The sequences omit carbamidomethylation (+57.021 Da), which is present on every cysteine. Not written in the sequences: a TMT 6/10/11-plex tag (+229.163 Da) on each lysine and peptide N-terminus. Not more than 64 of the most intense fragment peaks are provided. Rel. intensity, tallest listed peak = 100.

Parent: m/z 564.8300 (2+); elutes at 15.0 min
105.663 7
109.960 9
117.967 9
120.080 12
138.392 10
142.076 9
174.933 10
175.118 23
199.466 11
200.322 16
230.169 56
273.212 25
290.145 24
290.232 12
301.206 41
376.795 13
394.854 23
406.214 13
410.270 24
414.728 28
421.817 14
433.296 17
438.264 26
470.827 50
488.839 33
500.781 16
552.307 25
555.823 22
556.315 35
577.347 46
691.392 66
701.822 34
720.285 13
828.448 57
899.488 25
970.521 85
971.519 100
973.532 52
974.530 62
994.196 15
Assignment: AHNSGGK
Assignment confidence: probable
Modifications: only the fixed ones
Elemental formula: C42[13C]8H83N13[15N]2O14
Intensity explained: 41%
Bond coverage: 4 of 6
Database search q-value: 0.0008
Protein match: Peroxiredoxin-5 (A0ABI7YRC6)
Residues: 86-92
Organism: Felis catus
Measured neutral mass: 1127.645 Da
What each peak is: y2 = 433.30, y4 = 577.35, y5 = 691.39, y6 = 828.45, y6^2+ = 414.73, b1 = 301.21, b2 = 438.26, b3 = 552.31, y6-17^2+ = 406.21, a1 = 273.21, a2 = 410.27, precursor-18^2+ = 555.82, precursor-17^2+ = 556.32, whole tag = 230.17

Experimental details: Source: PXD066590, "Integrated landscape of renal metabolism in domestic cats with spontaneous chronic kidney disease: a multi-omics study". Taxonomy: Felis catus. Peptides were produced with trypsin as the protease. Measurements were performed with Orbitrap Fusion Lumos as the instrument.